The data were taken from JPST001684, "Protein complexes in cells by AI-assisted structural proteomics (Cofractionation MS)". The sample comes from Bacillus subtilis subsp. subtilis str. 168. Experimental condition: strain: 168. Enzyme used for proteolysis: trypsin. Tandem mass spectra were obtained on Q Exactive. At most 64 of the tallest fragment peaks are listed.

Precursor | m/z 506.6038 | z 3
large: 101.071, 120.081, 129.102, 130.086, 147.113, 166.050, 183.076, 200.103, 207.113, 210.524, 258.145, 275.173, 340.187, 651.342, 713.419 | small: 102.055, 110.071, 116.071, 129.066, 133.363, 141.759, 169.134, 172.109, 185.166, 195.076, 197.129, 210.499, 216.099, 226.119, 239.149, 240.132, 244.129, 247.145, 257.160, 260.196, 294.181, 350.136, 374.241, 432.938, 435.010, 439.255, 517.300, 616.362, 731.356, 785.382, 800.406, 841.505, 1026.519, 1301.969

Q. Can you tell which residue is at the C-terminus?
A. It is lysine (K).

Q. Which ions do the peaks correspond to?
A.
  147.113 y1 +K
  275.173 y2 +Q
  374.241 y3 +V
  517.300 y4 +E[Methyl]
  616.362 y5 +V
  713.419 y6 +P
  841.505 y7 +K
  200.103 b2 +AQ
  129.102 y1-H2O
  130.086 y1-NH3
  257.160 y2-H2O
  258.145 y2-NH3
  651.342 y11-NH3++
  183.076 b2-NH3
  172.109 a2
  169.134 internal-PV-CO
  197.129 internal-PV
  216.099 internal-QS
  244.129 internal-DK
  340.187 internal-PVE[Methyl]
  350.136 internal-SFD
  439.255 internal-PVE[Methyl]V
  101.071 Imm-Q
  120.081 Imm-F

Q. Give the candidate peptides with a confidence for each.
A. AQQSFDKPVE[Methyl]VQK
Match confidence: 0.90
Alternatives: none close

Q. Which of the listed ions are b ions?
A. b2.

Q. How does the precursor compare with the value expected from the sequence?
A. By calculation the m/z is 506.6035, which means an error of +0.7 ppm.

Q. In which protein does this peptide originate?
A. Dihydrolipoyllysine-residue succinyltransferase component of 2-oxoglutarate dehydrogenase complex (odhB, P16263), residues 179 to 191.

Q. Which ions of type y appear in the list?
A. y1, y2, y3, y4, y5, y6 and y7.